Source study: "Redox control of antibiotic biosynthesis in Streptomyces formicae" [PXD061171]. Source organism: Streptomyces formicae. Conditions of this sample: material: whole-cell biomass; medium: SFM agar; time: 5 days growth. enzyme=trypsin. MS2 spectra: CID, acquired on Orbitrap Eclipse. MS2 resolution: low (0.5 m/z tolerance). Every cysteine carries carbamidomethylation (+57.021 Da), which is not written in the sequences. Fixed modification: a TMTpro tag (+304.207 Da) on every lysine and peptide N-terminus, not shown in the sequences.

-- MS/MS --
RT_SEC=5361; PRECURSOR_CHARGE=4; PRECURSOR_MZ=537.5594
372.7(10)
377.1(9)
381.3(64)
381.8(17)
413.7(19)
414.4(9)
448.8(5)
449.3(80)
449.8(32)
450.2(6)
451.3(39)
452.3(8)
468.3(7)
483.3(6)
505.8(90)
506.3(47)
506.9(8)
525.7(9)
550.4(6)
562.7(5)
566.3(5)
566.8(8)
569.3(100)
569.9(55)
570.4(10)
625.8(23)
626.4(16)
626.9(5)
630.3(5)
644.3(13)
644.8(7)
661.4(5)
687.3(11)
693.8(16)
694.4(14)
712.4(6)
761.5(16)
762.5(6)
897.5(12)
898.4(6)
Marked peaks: y1 (451.3) | y2 (550.4) | y4 (761.5) | y4(2+) (381.3) | y8(2+) (569.3) | y9(2+) (625.8) | y10(2+) (661.4) | b1 (468.3) | b3 (712.4) | b5 (897.5) | b9(2+) (644.3) | b10(2+) (693.8) | y1 13C (452.3) | y4 13C (762.5) | b5 13C (898.4)
Best candidate: YPFNALGGYVPNVK
Confidence in the match: confident
Modified residues: only the fixed ones
Molecular formula: C90[13C]14H157N19[15N]4O25
Calculated monoisotopic mass: 2146.2072 Da
Error: +0.6 ppm
Intensity explained: 40%
Bonds covered: 9 of 13
Protein's organism: Streptomyces formicae
Observed mass: 2146.208 Da
Order not fixed by the main ion series: P2-F3, G7-Y9, P11-N12